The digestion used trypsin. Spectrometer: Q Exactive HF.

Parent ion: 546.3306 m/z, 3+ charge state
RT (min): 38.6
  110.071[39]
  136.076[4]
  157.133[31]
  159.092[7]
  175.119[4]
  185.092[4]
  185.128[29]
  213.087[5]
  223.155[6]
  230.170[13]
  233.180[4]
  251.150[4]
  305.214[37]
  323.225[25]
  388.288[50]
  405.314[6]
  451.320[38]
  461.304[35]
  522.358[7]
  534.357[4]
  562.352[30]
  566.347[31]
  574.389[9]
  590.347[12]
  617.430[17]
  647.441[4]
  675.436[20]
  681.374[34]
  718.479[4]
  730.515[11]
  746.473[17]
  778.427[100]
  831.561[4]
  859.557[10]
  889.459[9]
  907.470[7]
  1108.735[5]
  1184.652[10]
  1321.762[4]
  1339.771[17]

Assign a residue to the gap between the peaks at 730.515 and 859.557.
A gap of 129.042 fits glutamate (E), residue mass 129.043.

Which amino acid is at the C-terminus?
It is lysine (K).

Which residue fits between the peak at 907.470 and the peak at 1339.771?
The interval measures 432.301 and matches lysine (K) with a TMTpro tag, residue mass 432.302.

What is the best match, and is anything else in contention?
#1 LAIK(tmtpro)EPDDK(tmtpro): almost certain, 99%

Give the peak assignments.
| m/z | ion |
|---|---|
| 157.133 | a2+ |
| 185.092 | PD-CO internal |
| 185.128 | b2+ |
| 213.087 | PD internal |
| 305.214 | tag ion |
| 451.320 | y1+ |
| 534.357 | K(tmtpro)E-CO internal |
| 562.352 | K(tmtpro)E internal |
| 566.347 | y2+ |
| 617.430 | AIK(tmtpro) internal |
| 675.436 | IK(tmtpro)E internal |
| 681.374 | y3+ |
| 730.515 | b4+ |
| 746.473 | AIK(tmtpro)E internal |
| 778.427 | y4+ |
| 831.561 | a5+ |
| 859.557 | b5+ |
| 889.459 | y5-H2O+ |
| 907.470 | y5+ |
| 1321.762 | y6-H2O+ |
| 1339.771 | y6+ |